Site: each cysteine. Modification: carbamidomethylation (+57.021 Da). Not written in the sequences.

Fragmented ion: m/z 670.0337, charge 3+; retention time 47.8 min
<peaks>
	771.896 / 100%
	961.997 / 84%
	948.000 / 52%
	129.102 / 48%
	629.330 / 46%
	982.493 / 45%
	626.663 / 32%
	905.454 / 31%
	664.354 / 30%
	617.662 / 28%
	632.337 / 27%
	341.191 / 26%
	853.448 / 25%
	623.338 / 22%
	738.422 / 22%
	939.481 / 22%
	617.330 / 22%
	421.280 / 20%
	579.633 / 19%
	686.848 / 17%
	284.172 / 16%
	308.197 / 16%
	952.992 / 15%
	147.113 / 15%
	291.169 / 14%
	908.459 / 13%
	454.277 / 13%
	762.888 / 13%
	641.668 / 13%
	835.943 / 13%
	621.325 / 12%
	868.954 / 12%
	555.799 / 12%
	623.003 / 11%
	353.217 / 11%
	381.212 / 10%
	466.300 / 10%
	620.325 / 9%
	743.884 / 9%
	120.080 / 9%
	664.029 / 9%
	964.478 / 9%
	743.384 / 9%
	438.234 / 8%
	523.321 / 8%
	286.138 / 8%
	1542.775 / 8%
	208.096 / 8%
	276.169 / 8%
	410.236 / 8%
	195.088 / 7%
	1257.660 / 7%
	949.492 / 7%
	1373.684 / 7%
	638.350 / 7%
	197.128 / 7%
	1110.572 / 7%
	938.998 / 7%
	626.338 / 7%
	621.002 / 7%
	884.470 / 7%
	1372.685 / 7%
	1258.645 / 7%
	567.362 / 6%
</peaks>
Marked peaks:
m/z 147.113: y1
m/z 284.172: y2
m/z 341.191: y3
m/z 454.277: y4
m/z 567.362: y5
m/z 738.422: y7
m/z 853.448: y8
m/z 982.493: y9
m/z 1110.572: y10
m/z 555.799: y10^2+
m/z 1257.660: y11
m/z 629.330: y11^2+
m/z 1372.685: y12
m/z 686.848: y12^2+
m/z 743.384: y13^2+
m/z 1542.775: y14
m/z 771.896: y14^2+
m/z 835.943: y15^2+
m/z 948.000: y17^2+
m/z 632.337: y17^3+
m/z 466.300: b4
m/z 523.321: b5
m/z 664.354: b12^2+
m/z 129.102: y1-H2O
m/z 964.478: y9-H2O
m/z 620.325: y11-H2O^2+
m/z 762.888: y14-H2O^2+
m/z 938.998: y17-H2O^2+
m/z 939.481: y17-NH3^2+
m/z 197.128: a2
m/z 664.029: precursor-H2O^3+
m/z 195.088: int GH
m/z 276.169: int FK
m/z 286.138: int GID
m/z 353.217: int E(-h2o)LK
m/z 410.236: int E(-h2o)LKG
m/z 120.080: imm. F
m/z 743.884: y13^2+ isotope
m/z 1373.684: y12 isotope
Match: IE(-h2o)LKGIDFKEDGNILGHK
Confidence in the match: 90%
Molecular formula: C91H146N24O27
Theoretical neutral mass: 2007.0789 Da
Share of listed intensity explained: 62%
Bonds covered: 16 of 17
Species: Aequorea victoria
Observed mass: 2007.079 Da

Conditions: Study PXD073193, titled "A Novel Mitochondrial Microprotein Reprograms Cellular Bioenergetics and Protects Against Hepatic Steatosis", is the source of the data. The sample is from Homo sapiens. Sample conditions: extract: immunoprecipitate, in-gel tryptic digest. The peptides result from digestion with trypsin. How were the spectra acquired? On Orbitrap Exploris 480, using HCD.